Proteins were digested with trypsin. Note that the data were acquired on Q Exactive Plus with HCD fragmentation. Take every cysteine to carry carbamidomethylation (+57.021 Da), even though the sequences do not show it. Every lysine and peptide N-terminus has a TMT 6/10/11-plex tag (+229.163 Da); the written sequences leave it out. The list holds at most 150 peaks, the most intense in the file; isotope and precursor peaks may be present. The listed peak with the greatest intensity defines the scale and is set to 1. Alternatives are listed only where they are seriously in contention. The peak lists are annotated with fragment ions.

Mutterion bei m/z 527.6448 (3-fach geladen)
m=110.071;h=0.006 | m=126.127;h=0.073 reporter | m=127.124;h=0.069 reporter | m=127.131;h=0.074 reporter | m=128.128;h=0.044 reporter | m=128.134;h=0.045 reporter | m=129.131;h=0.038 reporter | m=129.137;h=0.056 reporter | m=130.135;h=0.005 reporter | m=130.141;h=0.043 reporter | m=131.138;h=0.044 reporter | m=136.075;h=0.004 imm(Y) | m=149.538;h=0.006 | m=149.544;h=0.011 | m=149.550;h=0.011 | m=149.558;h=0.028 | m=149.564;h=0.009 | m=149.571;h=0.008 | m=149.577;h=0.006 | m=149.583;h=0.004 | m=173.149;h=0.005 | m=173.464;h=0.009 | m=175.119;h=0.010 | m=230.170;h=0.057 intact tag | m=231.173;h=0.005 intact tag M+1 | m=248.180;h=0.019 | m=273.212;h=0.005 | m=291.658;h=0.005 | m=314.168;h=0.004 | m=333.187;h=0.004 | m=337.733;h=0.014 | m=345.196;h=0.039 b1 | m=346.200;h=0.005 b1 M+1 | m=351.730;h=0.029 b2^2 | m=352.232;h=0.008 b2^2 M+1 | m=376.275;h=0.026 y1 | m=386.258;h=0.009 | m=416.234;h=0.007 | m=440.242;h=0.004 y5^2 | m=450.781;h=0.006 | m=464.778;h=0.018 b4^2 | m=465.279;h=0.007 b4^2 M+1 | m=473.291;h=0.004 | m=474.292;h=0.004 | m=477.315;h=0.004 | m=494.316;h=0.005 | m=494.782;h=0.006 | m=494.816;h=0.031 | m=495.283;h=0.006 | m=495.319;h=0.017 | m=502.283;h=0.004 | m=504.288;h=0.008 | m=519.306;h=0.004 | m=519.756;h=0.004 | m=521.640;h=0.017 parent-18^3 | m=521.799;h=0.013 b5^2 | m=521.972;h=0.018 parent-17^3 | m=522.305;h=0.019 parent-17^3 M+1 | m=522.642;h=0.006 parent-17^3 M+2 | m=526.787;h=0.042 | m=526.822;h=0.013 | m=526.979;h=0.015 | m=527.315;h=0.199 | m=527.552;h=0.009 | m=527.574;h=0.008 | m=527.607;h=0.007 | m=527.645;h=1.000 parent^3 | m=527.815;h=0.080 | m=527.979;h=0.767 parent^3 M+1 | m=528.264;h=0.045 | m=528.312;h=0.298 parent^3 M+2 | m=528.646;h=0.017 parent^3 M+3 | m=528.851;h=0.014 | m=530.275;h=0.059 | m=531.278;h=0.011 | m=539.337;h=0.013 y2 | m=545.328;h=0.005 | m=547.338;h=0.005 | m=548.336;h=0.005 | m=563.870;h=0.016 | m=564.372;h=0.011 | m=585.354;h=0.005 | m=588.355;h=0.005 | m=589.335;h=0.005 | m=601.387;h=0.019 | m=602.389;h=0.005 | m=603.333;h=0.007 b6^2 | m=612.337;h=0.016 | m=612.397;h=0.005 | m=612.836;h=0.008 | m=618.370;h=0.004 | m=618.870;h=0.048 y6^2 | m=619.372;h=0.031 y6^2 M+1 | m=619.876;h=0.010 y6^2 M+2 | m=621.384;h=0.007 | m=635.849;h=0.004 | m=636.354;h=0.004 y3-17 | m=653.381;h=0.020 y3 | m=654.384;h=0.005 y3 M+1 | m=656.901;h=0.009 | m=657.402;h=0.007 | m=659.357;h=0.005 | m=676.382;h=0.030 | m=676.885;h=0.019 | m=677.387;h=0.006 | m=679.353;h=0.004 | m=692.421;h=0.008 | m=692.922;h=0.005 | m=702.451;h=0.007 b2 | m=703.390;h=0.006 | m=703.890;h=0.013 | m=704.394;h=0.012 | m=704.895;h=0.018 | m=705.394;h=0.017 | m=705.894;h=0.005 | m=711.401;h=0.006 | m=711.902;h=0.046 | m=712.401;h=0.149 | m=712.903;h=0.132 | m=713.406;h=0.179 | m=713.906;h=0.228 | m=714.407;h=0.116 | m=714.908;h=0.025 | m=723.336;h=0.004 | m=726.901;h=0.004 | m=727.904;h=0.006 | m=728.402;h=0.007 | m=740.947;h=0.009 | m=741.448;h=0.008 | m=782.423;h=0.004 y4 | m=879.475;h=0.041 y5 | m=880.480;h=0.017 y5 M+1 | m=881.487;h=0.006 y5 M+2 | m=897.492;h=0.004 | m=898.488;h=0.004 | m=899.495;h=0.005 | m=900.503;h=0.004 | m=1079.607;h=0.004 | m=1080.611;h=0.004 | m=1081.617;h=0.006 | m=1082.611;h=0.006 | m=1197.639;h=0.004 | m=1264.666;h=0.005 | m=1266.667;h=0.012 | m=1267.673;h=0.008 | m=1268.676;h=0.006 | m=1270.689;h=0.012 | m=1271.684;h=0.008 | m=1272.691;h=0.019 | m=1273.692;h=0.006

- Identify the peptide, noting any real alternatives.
    DKPENYK | almost certain

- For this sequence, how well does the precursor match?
  m/z calculated: 527.6466. Resulting error: -3.3 ppm.